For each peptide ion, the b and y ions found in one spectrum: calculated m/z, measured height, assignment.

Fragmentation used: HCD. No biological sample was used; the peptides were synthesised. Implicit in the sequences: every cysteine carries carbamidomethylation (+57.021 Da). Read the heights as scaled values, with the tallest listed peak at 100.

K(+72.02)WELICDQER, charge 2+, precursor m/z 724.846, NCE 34
175.1190 65 y1
304.1616 6 y2
387.2027 92 b2
432.2201 71 y3
516.2453 100 b3
547.2471 20 y4
629.3293 23 b4
742.4134 4 b5

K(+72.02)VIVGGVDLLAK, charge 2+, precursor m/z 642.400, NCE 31
147.1128 36 y1
218.1499 18 y2
300.1918 96 b2
331.2340 7 y3
358.2211 1 y7++
413.2758 64 b3
420.7449 1 b8++
444.3181 21 y4
512.3442 3 b4
559.3450 15 y5
569.3657 3 b5
658.4134 2 y6
715.4349 22 y7
725.4556 8 b7
772.4564 57 y8
840.4825 6 b8
871.5247 61 y9
953.5666 2 b9
984.6088 100 y10
1083.6772 17 y11
1137.6877 1 b11

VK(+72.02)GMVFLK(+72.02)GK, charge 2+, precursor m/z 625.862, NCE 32
147.1128 17 y1
204.1343 28 y2
300.1918 53 b2
357.2133 36 b3
404.2504 47 y3
488.2537 20 b4
517.3344 22 y4
552.8098 2 b9++
576.3283 31 y9++
587.3221 3 b5
664.4028 27 y5
734.3906 5 b6
763.4713 32 y6
847.4746 4 b7
894.5117 13 y7
951.5332 100 y8
1047.5907 1 b8
1151.6493 15 y9

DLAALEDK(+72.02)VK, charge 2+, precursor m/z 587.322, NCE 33
147.1128 43 y1
229.1183 100 b2
246.1812 8 y2
300.1554 47 b3
371.1925 16 b4
402.2291 7 y6++
446.2973 11 y3
561.3243 26 y4
690.3668 47 y5
803.4509 51 y6
874.4880 55 y7
945.5251 49 y8

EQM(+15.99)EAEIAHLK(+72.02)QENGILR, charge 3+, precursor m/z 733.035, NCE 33
175.1190 34 y1
258.1085 24 b2
288.2030 18 y2
401.2871 4 y3
405.1439 4 b3
458.3085 15 y4
515.2880 4 y8++
571.8300 7 y9++
572.3515 32 y5
640.3595 75 y10++
675.8781 44 y11++
701.3940 32 y6
732.4201 44 y12++
796.9414 68 y13++
829.4526 61 y7
832.4600 100 y14++
896.9813 66 y15++
970.4990 27 y16++
1029.5687 97 y8
1142.6528 96 y9
1279.7117 41 y10
1350.7488 30 y11
1463.8329 8 y12
1592.8755 3 y13

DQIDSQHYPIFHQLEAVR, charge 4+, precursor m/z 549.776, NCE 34
175.1190 100 y1
244.0928 52 b2
294.1792 43 y5++
426.7379 29 y7++
474.2671 21 y4
500.2722 20 y8++
503.9369 12 y12+++
587.3511 31 y5
605.3406 52 y10++
651.6708 15 y16+++
686.8723 15 y11++
715.4097 49 y6
852.4686 30 y7
1209.6738 25 y10

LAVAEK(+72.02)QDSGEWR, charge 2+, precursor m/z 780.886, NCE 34
175.1190 24 y1
185.1284 68 b2
284.1969 32 b3
355.2340 7 b4
361.1983 32 y2
484.2766 4 b5
490.2408 3 y3
539.2516 10 y8++
547.2623 15 y4
603.7729 2 y9++
634.2944 51 y5
639.2914 2 y10++
684.3926 1 b6
688.8257 3 y11++
749.3213 48 y6
877.3799 68 y7
1077.4960 69 y8
1206.5386 65 y9
1277.5757 100 y10
1376.6440 19 y11
1447.6812 5 y12

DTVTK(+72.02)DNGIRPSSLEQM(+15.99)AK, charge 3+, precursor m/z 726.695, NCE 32
147.1128 19 y1
217.0819 33 b2
218.1499 7 y2
316.1503 18 b3
365.1853 11 y3
417.1980 13 b4
452.2064 2 b8++
493.2439 2 y4
581.7979 1 y10++
638.3399 6 y11++
666.8506 8 y12++
723.8721 3 y13++
781.3856 25 y14++
881.4436 48 y15++
931.9675 100 y16++
981.5016 16 y17++
1006.4874 9 y9
1162.5885 2 y10
1332.6940 3 y12

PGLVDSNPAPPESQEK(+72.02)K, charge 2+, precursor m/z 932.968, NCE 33
147.1128 6 y1
155.0815 13 b2
268.1656 23 b3
347.2289 21 y2
367.2340 10 b4
482.2609 15 b5
507.7588 5 y8++
569.2930 7 b6
683.3359 8 b7
691.3621 7 y5
820.4047 4 y6
851.4258 10 b9
917.4575 11 y7
1014.5102 100 y8
1085.5474 6 y9
1182.6001 40 y10
1296.6431 7 y11
1383.6750 7 y12
1498.7020 7 y13

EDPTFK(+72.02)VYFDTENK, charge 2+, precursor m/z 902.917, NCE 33
147.1128 11 y1
245.0768 15 b2
261.1557 39 y2
342.1296 3 b3
390.1983 12 y3
443.1772 5 b4
491.2460 44 y4
590.2457 9 b5
606.2729 33 y5
681.8325 3 y10++
753.3414 43 y6
780.8827 11 y12++
790.3618 14 b6
889.4302 5 b7
916.4047 100 y7
1015.4731 76 y8
1052.4935 2 b8
1199.5619 1 b9
1215.5892 50 y9
1362.6576 29 y10
1463.7053 12 y11
1560.7581 6 y12

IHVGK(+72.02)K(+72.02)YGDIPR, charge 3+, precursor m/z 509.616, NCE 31
175.1190 33 y1
193.1315 1 y3++
251.1503 28 b2
272.1717 27 y2
279.1557 1 y5++
350.2187 22 b3
360.6874 3 y6++
385.2558 41 y3
404.2398 13 b6++
407.2401 4 b4
460.7455 2 y7++
485.7715 2 b7++
500.2827 25 y4
557.3042 100 y5
571.7957 1 b9++
589.3142 3 y9++
607.3562 32 b5
628.3377 3 b10++
707.3779 1 y11++
720.3675 61 y6
807.4723 23 b6
920.4836 6 y7
1120.5997 1 y8
1142.5841 2 b9